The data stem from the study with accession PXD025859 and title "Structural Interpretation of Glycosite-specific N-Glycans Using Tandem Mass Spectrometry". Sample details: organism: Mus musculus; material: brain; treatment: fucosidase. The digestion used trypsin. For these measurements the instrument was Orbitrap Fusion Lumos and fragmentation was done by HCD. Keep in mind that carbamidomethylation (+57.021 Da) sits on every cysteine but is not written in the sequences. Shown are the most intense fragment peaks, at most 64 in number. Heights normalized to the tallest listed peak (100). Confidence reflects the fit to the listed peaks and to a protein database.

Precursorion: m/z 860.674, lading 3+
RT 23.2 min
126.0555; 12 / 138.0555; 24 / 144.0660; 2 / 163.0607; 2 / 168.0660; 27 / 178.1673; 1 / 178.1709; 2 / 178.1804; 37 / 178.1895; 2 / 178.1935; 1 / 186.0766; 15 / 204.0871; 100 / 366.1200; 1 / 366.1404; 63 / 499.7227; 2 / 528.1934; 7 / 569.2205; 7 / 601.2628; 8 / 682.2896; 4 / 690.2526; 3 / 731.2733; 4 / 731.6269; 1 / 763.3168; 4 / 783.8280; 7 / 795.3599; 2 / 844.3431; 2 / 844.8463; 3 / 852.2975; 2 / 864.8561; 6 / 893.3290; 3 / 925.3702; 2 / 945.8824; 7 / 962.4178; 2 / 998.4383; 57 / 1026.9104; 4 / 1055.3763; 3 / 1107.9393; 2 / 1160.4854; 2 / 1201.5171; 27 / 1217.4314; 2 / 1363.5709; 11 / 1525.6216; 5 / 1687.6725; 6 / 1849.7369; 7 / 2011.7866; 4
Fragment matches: 731.2733 is y5, 366.1404 is y5 2+, 1849.7369 is b16, 925.3702 is b16 2+, 1217.4314 is b20 2+, 852.2975 is b15-NH3 2+
Top hit: ACGVCEPCQQKANCGECTYCK
Match probability: 60%